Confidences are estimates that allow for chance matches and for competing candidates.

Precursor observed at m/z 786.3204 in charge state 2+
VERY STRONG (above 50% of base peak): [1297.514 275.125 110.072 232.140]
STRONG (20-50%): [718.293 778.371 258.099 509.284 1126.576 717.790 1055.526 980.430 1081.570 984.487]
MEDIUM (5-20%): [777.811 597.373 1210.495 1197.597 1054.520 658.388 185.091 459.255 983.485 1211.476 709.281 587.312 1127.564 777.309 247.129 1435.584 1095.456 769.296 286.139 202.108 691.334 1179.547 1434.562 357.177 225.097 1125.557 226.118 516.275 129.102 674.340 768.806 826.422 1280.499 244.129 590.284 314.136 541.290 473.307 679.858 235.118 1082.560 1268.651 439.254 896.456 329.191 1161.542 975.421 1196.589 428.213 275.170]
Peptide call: HHSDDSDSGLSSDGR
Probability: 99%
Mods: none
Elemental formula: C59H90N22O29
Calculated mass: 1570.6244 Da
Precursor mass error: +1.2 ppm
Explained intensity: 49%
Backbone bonds with an ion: 8 of 14
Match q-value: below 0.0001
Protein: Uncharacterized protein (MEDL_33236, A0A8S3SGX1)
Observed mass: 1570.626 Da
Order not shown by the fragments: S6-D7, G9-D13, G14-R15
Peak labels: imm. H at 110.072; internal HS at 225.097; y2 at 232.140; a2 at 247.129; b2 at 275.125; y7 at 691.334; y14-NH3++ at 709.281; y14++ at 717.790; y14++ isotope at 718.293; precursor-H2O++ at 777.309; precursor-NH3++ at 777.811; y8 at 778.371; y10 at 980.430; y11 at 1095.456; y12 at 1210.495; y13-NH3 at 1280.499; y13 at 1297.514; y14 at 1434.562

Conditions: The biological material was derived from Mytilus edulis. Recorded for this sample: material: digestive gland mitochondria; extract: phosphoprotein enrichment; treatment: hypoxia-reoxygenation (10 min anoxia, 15 min reoxygenation). Digest: trypsin. MS used: Q Exactive.